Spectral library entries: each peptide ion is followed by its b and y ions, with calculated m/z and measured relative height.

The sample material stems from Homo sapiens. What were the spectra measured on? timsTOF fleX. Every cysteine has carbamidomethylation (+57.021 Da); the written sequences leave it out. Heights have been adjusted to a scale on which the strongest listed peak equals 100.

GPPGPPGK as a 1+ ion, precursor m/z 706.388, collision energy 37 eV
1. 301.1870 ... 58 "y3"
2. 309.1557 ... 94 "b4"
3. 398.2398 ... 100 "y4"
4. 406.2085 ... 100 "b5"
5. 455.2613 ... 89 "y5"
6. 503.2613 ... 59 "b6"
7. 552.3140 ... 32 "y6"
8. 560.2827 ... 29 "b7"
9. 649.3668 ... 66 "y7"

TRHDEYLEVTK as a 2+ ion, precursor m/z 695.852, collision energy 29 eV
1. 347.2289 ... 69 "y3"
2. 510.2419 ... 72 "b4"
3. 915.4319 ... 69 "b7"
4. 1044.4745 ... 100 "b8"
5. 1143.5430 ... 60 "b9"
6. 1244.5906 ... 14 "b10"

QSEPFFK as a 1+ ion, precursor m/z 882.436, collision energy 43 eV
1. 294.1812 ... 38 "y2"
2. 538.3024 ... 92 "y4"
3. 589.2617 ... 100 "b5"
4. 667.3450 ... 40 "y5"
5. 736.3301 ... 35 "b6"
6. 754.3770 ... 31 "y6"

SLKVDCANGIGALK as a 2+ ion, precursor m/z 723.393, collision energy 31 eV
1. 260.1969 ... 98 "y2"
2. 329.2183 ... 37 "b3"
3. 331.2340 ... 63 "y3"
4. 388.2554 ... 71 "y4"
5. 428.2867 ... 63 "b4"
6. 543.3137 ... 100 "b5"
7. 558.3610 ... 17 "y6"
8. 672.4039 ... 78 "y7"
9. 703.3444 ... 15 "b6"
10. 903.4717 ... 68 "y9"
11. 945.4459 ... 36 "b9"
12. 1018.4986 ... 7 "y10"
13. 1058.5299 ... 20 "b10"
14. 1117.5670 ... 78 "y11"
15. 1186.5885 ... 32 "b12"
16. 1245.6620 ... 30 "y12"

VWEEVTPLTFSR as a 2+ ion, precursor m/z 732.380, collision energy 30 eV
1. 409.2194 ... 57 "y3"
2. 415.1976 ... 100 "b3"
3. 510.2671 ... 40 "y4"
4. 544.2402 ... 23 "b4"
5. 720.4039 ... 50 "y6"
6. 744.3563 ... 52 "b6"
7. 821.4516 ... 35 "y7"
8. 920.5200 ... 63 "y8"
9. 1049.5626 ... 60 "y9"
10. 1178.6052 ... 29 "y10"

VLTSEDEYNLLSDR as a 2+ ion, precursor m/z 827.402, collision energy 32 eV
1. 290.1459 ... 93 "y2"
2. 314.2074 ... 54 "b3"
3. 377.1779 ... 99 "y3"
4. 490.2620 ... 55 "y4"
5. 530.2820 ... 70 "b5"
6. 603.3461 ... 56 "y5"
7. 645.3090 ... 26 "b6"
8. 717.3890 ... 48 "y6"
9. 774.3516 ... 26 "b7"
10. 880.4523 ... 20 "y7"
11. 937.4149 ... 27 "b8"
12. 1009.4949 ... 31 "y8"
13. 1051.4579 ... 51 "b9"
14. 1124.5219 ... 100 "y9"
15. 1277.6260 ... 49 "b11"
16. 1340.5964 ... 39 "y11"

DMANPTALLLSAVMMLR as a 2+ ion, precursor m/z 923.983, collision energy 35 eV
1. 432.1548 ... 59 "b4"
2. 550.2840 ... 100 "y4"
3. 720.3895 ... 54 "y6"
4. 807.4216 ... 46 "y7"
5. 814.3763 ... 82 "b8"
6. 920.5056 ... 47 "y8"
7. 1127.5765 ... 65 "b11"
8. 1146.6737 ... 45 "y10"
9. 1198.6136 ... 35 "b12"

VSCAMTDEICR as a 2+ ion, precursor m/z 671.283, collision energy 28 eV
1. 335.1496 ... 56 "y2"
2. 347.1384 ... 59 "b3"
3. 418.1755 ... 83 "b4"
4. 549.2159 ... 60 "b5"
5. 577.2762 ... 21 "y4"
6. 692.3032 ... 100 "y5"
7. 793.3509 ... 89 "y6"
8. 924.3914 ... 79 "y7"
9. 995.4285 ... 91 "y8"
10. 1155.4591 ... 48 "y9"
11. 1242.4912 ... 54 "y10"

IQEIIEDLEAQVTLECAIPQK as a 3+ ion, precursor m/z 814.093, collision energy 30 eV
1. 371.1925 ... 28 "b3"
2. 372.2242 ... 100 "y3"
3. 423.2129 ... 27 "y7(2+)"
4. 484.2766 ... 44 "b4"
5. 485.3082 ... 28 "y4"
6. 530.2788 ... 50 "y9(2+)"
7. 579.8130 ... 22 "y10(2+)"
8. 597.3607 ... 45 "b5"
9. 643.8423 ... 31 "y11(2+)"
10. 679.3608 ... 6 "y12(2+)"
11. 716.3760 ... 13 "y6"
12. 726.4033 ... 31 "b6"
13. 841.4302 ... 25 "b7"
14. 845.4186 ... 41 "y7"
15. 922.4589 ... 28 "y16(2+)"
16. 954.5142 ... 25 "b8"
17. 958.5026 ... 21 "y8"
18. 979.0010 ... 30 "y17(2+)"
19. 1035.5430 ... 25 "y18(2+)"
20. 1059.5503 ... 35 "y9"
21. 1083.5569 ... 37 "b9"
22. 1100.0643 ... 41 "y19(2+)"
23. 1154.5940 ... 47 "b10"
24. 1158.6188 ... 39 "y10"
25. 1282.6525 ... 19 "b11"

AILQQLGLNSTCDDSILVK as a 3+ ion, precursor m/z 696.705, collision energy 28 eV
1. 298.2125 ... 48 "b3"
2. 359.2653 ... 54 "y3"
3. 426.2711 ... 75 "b4"
4. 475.2366 ... 67 "y8(2+)"
5. 525.7604 ... 42 "y9(2+)"
6. 554.3297 ... 71 "b5"
7. 569.2764 ... 96 "y10(2+)"
8. 626.2979 ... 64 "y11(2+)"
9. 667.4138 ... 39 "b6"
10. 682.8400 ... 37 "y12(2+)"
11. 711.3506 ... 91 "y13(2+)"
12. 724.4352 ... 75 "b7"
13. 767.8927 ... 63 "y14(2+)"
14. 789.4352 ... 100 "y7"
15. 831.9220 ... 68 "y15(2+)"
16. 837.5193 ... 37 "b8"
17. 895.9513 ... 69 "y16(2+)"
18. 949.4659 ... 89 "y8"
19. 951.5622 ... 72 "b9"
20. 952.4933 ... 9 "y17(2+)"
21. 1038.5942 ... 11 "b10"
22. 1050.5135 ... 97 "y9"
23. 1137.5457 ... 58 "y10"
24. 1139.6418 ... 23 "b11"
25. 1251.5885 ... 19 "y11"